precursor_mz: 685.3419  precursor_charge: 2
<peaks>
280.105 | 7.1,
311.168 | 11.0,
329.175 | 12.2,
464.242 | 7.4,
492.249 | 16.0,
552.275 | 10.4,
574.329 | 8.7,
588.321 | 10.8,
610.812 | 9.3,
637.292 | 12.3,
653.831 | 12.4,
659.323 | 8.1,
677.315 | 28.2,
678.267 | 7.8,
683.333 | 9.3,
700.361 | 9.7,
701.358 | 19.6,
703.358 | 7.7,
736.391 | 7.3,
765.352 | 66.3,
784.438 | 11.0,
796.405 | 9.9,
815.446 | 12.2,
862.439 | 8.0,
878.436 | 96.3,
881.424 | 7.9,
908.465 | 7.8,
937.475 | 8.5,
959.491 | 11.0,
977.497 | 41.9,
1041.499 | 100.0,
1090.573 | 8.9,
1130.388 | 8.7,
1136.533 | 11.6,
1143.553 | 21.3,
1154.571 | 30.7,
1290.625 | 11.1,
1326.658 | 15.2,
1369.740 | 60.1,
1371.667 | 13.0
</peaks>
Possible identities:
#1 NTLYLQM(+15.99)N(+0.98)SLR (90%)
Intensity explained: 51%
Residues whose order the peaks leave open: N1-T2, M7-R11
Ions assigned: 1041.499: y8, 878.436: y7, 765.352: y6, 977.497: y8-CH4SO, 1154.571: y9, 701.358: y6-CH4SO, 492.249: b4, 637.292: y5, 311.168: b3-H2O

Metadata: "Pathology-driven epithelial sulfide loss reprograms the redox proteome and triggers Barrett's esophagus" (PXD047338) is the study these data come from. The sample derives from Homo sapiens. Recorded for this sample: material: esophageal biopsy. Proteins were digested with trypsin. Mass spectrometer: timsTOF Pro 2.